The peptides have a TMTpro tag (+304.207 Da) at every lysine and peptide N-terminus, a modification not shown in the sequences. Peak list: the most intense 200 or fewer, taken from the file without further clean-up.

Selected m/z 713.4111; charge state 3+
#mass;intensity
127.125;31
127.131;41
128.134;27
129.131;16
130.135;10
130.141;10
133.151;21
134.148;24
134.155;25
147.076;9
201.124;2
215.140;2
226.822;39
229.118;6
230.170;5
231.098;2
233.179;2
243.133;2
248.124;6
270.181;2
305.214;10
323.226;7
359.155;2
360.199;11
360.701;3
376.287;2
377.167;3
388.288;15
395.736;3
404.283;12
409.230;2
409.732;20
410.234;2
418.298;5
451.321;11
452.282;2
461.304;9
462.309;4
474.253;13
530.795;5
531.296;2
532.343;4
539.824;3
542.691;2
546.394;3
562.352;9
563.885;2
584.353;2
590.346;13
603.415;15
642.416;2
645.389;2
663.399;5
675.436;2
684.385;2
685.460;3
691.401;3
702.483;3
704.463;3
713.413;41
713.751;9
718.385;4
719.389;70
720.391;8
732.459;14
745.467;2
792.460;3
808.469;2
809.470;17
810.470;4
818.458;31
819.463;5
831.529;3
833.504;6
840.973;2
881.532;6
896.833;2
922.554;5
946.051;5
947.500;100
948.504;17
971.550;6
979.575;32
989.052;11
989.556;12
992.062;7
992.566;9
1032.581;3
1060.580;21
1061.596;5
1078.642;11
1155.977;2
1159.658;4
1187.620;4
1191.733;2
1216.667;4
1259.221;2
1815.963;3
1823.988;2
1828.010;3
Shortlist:
  VGEEVEIVGIKETQ | 99%
Modified residues: only the fixed ones | Formula: C82[13C]14H162N18[15N]4O31 | Precursor error: -0.6 ppm | Matched intensity: 74% | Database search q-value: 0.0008 | Termini: one end was not made by the enzyme
Peak annotations:
147.076 y1
248.124 y2
377.167 y3
809.470 y4
922.554 y5
979.575 y6
1078.642 y7
539.824 y7^2
1191.733 y8
404.283 b1
461.304 b2
590.346 b3
719.389 b4
818.458 b5
947.500 b6
1060.580 b7
1159.658 b8
1216.667 b9
881.532 b11^2
946.051 b12^2
231.098 y2-17
359.155 y3-18
376.287 a1
562.352 a3
713.413 prec^3
201.124 internal EV-28
215.140 internal EI-28
229.118 internal EV
243.133 internal EI
270.181 internal IVG
546.394 internal IK
603.415 internal GIK
645.389 internal KET-18
663.399 internal KET
675.436 internal IKE
702.483 internal VGIK
732.459 internal GIKE
305.214 whole tag
127.125 reporter ion
127.131 reporter ion
128.134 reporter ion
129.131 reporter ion
130.135 reporter ion
130.141 reporter ion
133.151 reporter ion
134.148 reporter ion
134.155 reporter ion
462.309 b2 13C
713.751 prec^3 13C
720.391 b4 13C
810.470 y4 13C
819.463 b5 13C
948.504 b6 13C

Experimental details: The proteins had been digested by trypsin. Instrument = Orbitrap Fusion Lumos.